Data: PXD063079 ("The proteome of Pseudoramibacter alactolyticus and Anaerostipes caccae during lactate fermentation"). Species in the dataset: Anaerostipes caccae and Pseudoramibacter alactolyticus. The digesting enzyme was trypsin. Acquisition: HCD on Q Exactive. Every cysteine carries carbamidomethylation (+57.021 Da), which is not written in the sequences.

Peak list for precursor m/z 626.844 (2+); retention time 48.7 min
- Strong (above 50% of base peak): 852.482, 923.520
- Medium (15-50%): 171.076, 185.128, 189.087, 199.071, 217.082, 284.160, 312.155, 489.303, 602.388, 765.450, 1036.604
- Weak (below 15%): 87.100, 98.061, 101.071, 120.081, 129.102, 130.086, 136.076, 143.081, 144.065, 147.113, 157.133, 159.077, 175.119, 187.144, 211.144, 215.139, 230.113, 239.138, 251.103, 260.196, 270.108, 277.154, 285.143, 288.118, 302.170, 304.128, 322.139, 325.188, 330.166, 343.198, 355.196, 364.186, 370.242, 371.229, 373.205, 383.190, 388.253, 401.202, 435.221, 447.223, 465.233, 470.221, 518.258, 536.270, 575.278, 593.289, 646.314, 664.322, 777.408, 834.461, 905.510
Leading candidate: N[Deamidated]TIASYLTQIK (firm, 98%)
Elemental formula: C56H93N13O19 | Intensity explained: 80% | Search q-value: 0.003 | Protein: Pyruvate:ferredoxin oxidoreductase (nifJ, E6MEU9) | Residues: 894-904 | Organism: Pseudoramibacter alactolyticus | Neutral mass: 1251.673 Da | Order not fixed by the main ion series: N1-T2
Assignments: 923.52 (y8); 852.48 (y7); 217.08 (b2); 312.16 (b3-18); 489.30 (y4); 765.45 (y6); 189.09 (a2); 602.39 (y5); 1036.60 (y9); 185.13 (int IA); 199.07 (b2-18); 330.17 (b3); 157.13 (int IA-28); 147.11 (y1); 136.08 (Y immonium); 129.10 (y1-18); 260.20 (y2); 388.25 (y3); 187.14 (int TI-28); 230.11 (int TQ); 343.20 (int LTQ); 371.23 (y3-17); 905.51 (y8-18); 304.13 (int ASY-18); 325.19 (int LTQ-18); 370.24 (y3-18); 322.14 (int ASY); 435.22 (int IASY); 251.10 (int SY); 130.09 (y1-17); 373.21 (a4); 383.19 (b4-18); 364.19 (int SYL); 465.23 (int SYLT); 302.17 (a3); 401.20 (b4); 470.22 (b5-18); 101.07 (Q immonium); 277.15 (int YL); 215.14 (int TI); 159.08 (int AS)